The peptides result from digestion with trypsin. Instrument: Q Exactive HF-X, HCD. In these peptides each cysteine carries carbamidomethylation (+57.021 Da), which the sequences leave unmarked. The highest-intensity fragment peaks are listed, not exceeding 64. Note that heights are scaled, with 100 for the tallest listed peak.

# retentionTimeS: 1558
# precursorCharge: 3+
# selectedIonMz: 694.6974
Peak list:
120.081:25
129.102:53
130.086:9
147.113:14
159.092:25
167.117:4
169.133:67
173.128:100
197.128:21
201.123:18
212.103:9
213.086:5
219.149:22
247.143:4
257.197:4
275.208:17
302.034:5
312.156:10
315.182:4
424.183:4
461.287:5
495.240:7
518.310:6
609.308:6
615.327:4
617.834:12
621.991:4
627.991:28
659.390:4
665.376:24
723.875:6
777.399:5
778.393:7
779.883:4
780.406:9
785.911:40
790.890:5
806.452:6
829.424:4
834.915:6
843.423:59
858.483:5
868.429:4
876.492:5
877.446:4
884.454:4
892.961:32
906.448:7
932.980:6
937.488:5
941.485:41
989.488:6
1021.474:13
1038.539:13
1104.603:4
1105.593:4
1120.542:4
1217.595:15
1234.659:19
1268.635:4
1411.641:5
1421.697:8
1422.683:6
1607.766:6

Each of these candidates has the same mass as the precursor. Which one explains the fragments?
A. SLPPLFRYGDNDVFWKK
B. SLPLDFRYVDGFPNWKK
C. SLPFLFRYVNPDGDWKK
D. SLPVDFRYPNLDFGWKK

D

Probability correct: 99%
Interpreted peaks:
147.113  y1+ +K
275.208  y2+ +K
461.287  y3+ +W
518.310  y4+ +G
665.376  y5+ +F
780.406  y6+ +D
785.911  y12++
843.423  y13++ +D
892.961  y14++ +V
941.485  y15++ +P
627.991  y15+++
201.123  b2+ +SL
129.102  y1-H2O+
130.086  y1-NH3+
257.197  y2-H2O+
777.399  y12-NH3++
834.915  y13-NH3++
884.454  y14-NH3++
932.980  y15-NH3++
173.128  a2+
169.133  internal PV-CO
197.128  internal PV
212.103  internal PN
312.156  internal PVD
315.182  internal WK
615.327  internal PVDFR
778.393  internal PVDFRY
120.081  immonium F
159.092  immonium W
Probably co-isolated: VFGPTIVAHTVPNPDPVTMFQDIKR, charge 4, m/z 695.62; its peaks: b2+ 247.143, y6+ 806.452, y7+ 937.488, y8+ 1038.539, y10+ 1234.659